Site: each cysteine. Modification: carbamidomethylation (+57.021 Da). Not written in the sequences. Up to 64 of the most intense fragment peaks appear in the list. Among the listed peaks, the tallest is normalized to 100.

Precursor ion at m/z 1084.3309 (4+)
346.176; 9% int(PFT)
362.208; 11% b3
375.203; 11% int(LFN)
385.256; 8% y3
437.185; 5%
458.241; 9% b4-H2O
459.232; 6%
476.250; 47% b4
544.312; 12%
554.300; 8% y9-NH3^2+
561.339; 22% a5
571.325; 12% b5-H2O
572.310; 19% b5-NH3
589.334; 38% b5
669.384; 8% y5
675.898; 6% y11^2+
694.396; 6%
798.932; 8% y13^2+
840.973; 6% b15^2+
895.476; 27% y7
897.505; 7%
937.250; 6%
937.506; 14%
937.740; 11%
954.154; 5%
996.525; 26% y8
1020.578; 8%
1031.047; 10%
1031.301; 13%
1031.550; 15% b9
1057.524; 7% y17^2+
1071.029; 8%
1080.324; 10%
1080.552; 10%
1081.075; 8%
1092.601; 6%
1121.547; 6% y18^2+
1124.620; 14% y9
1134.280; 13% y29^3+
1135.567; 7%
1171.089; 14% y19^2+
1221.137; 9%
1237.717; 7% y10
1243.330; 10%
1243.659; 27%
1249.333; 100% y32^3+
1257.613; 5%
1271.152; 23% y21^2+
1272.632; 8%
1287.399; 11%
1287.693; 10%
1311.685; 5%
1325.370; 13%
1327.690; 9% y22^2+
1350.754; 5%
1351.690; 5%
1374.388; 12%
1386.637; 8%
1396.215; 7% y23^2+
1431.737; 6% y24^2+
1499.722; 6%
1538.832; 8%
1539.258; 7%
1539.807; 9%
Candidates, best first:
* TLFNIPFTPKVTLAHLTVVQELCDMDLLKTPEHFPIR (prob. 99%)
Modified residues: only the fixed ones
Calculated mass: 4333.3007 Da
Organism: Nematostella vectensis
Precursor neutral mass: 4333.294 Da
Order taken from the database: T1-F3, P6-T8, K10-L13, T17-V18, E21-D24, M25-D26, P31-E32, H33-F34, P35-R37

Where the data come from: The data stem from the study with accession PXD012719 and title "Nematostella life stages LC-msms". The sample originates from Nematostella vectensis. The proteins underwent trypsin digestion. Instrument = Q Exactive; fragmentation = HCD.